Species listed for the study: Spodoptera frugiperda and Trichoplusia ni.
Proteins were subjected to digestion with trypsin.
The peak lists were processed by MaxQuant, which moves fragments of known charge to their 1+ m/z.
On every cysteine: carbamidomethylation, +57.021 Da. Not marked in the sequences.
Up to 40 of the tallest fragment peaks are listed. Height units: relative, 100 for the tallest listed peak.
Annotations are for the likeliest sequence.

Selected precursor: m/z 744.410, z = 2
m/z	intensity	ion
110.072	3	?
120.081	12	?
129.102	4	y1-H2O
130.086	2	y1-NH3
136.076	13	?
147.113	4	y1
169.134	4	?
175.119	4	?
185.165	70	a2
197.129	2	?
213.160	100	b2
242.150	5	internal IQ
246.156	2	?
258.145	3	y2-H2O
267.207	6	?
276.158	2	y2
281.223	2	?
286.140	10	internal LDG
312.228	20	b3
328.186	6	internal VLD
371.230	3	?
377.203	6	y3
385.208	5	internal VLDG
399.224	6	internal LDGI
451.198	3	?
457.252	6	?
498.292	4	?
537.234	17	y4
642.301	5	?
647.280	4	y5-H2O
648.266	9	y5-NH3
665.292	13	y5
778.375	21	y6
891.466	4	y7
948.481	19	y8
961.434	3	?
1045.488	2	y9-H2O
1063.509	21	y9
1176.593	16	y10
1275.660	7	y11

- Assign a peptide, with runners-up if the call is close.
  VLVLDGIIQCTEK [99%]

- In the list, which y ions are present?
  y1, y2, y3, y4, y5, y6, y7, y8, y9, y10 and y11.

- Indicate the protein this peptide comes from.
  SFRICE_001233 (SFRICE_001233, A0A2H1VSA4, Spodoptera frugiperda), residues 50 to 62 (not unique: other genes encoding it, 2).

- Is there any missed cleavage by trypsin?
  No missed sites.

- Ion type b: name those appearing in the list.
  b2 and b3.